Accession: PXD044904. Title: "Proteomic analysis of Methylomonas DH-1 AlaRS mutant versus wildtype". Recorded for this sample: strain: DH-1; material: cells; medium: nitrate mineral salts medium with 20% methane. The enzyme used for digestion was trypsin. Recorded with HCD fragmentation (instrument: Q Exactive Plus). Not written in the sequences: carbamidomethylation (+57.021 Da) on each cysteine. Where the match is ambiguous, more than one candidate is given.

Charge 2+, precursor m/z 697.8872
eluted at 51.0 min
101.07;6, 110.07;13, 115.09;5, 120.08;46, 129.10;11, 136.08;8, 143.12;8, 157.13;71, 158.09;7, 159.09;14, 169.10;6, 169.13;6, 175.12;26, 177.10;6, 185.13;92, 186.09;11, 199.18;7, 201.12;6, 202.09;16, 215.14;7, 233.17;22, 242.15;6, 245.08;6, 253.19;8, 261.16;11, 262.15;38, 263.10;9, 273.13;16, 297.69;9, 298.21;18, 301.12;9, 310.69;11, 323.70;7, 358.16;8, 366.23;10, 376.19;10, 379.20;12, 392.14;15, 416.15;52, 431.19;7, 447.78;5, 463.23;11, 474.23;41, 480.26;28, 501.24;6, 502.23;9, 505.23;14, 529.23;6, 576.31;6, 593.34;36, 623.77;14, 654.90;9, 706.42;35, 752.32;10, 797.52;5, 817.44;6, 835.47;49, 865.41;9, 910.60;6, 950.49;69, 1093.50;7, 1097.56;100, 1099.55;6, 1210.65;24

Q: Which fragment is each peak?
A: 175.12: y1 +R, 480.26: y4 +TGF, 593.34: y5 +I, 706.42: y6 +I, 835.47: y7 +E, 950.49: y8 +D, 1097.56: y9 +F, 1210.65: y10 +I, 185.13: b2 +AL, 298.21: b3 +I, 158.09: y1-NH3, 463.23: y4-NH3, 576.31: y5-NH3, 157.13: a2, 215.14: int. IT, 233.17: int. IF-CO, 245.08: int. DE, 261.16: int. IF, 263.10: int. FD, 358.16: int. DEI, 376.19: int. IFD, 392.14: int. FDE, 505.23: int. IFDE, 120.08: imm F

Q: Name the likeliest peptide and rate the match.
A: ALIFDEIITGFR (99%)